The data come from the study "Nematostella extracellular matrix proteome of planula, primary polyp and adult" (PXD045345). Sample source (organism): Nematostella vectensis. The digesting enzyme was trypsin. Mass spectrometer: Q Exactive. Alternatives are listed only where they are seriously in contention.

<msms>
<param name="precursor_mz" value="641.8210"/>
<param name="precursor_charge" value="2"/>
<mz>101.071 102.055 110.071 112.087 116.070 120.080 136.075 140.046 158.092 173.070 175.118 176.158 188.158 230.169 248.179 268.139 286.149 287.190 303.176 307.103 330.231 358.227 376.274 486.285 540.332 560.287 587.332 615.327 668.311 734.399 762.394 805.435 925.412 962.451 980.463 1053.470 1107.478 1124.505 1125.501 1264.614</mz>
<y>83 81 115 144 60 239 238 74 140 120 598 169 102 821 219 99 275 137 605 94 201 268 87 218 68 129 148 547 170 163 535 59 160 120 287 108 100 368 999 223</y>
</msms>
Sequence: (tmt)-QQEFW(diox)QR
Match probability: 0.90
Other possibilities: none
PTMs: a TMT 6/10/11-plex tag on the N-terminus and dioxidation on W5
Chemical formula: C54[13C]4H84N15[15N]O17
Monoisotopic mass: 1281.6305 Da
Explained intensity: 62%
Cleavages seen: 6 of 6
Stretches of unproven order: none
Peaks accounted for: imm(Q) = 101.07; imm(E) = 102.06; imm(R-NH3) = 112.09; imm(F) = 120.08; y1-NH3 = 158.09; y1 = 175.12; tag ion = 230.17; y2-NH3 = 286.15; y2 = 303.18; a1 = 330.23; b1 = 358.23; b2 = 486.29; a3 = 587.33; b3 = 615.33; y4 = 668.31; a4 = 734.40; b4 = 762.39; y6 = 925.41; b5-H2O = 962.45; b5 = 980.46